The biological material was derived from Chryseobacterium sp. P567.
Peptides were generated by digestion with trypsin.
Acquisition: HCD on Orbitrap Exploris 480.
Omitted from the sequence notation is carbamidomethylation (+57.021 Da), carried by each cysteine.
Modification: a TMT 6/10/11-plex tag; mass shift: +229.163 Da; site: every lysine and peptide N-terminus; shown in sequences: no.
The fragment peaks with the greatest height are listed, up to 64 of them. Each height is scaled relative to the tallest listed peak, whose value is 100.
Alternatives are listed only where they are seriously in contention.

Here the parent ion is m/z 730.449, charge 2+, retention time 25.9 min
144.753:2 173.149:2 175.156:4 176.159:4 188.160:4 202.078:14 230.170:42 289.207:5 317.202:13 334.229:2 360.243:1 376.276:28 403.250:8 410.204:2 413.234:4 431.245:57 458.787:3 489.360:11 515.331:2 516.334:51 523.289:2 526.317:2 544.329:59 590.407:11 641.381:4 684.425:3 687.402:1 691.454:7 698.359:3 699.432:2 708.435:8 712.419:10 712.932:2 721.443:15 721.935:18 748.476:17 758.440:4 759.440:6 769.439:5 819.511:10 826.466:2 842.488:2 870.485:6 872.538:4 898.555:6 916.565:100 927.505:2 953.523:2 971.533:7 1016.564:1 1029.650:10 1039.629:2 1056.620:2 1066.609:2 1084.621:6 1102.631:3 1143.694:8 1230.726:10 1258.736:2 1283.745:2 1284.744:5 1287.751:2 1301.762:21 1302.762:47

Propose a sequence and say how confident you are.
SNLPAGTTLK
ID confidence: 99%

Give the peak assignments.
{"y1": 376.28, "y2": 489.36, "y3": 590.41, "y4": 691.45, "y5": 748.48, "y6": 819.51, "y7": 916.57, "y7(2+)": 458.79, "y8": 1029.65, "y8(2+)": 515.33, "y9": 1143.69, "b1": 317.20, "b2": 431.25, "b3": 544.33, "b4": 641.38, "b5": 712.42, "b6": 769.44, "b7": 870.49, "b8": 971.53, "b9": 1084.62, "y7-H2O": 898.56, "b2-H2O": 413.23, "b3-H2O": 526.32, "b8-H2O": 953.52, "b9-H2O": 1066.61, "a1": 289.21, "a2": 403.25, "a3": 516.33, "a5": 684.43, "a7": 842.49, "a9": 1056.62, "precursor-H2O(2+)": 721.44, "precursor-NH3(2+)": 721.94, "intact tag": 230.17}

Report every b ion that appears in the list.
b1, b2, b3, b4, b5, b6, b7, b8 and b9.

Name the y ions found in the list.
y1, y2, y3, y4, y5, y6, y7, y8 and y9.

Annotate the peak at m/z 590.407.
The ion y3 gives the peak at m/z 590.407; it corresponds to the last 3 residues (TLK), charge 1+.

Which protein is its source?
Multifunctional fusion protein (secD, A0A411DM27, Chryseobacterium indologenes), residues 747 to 756; number of other genes with the same peptide: 1.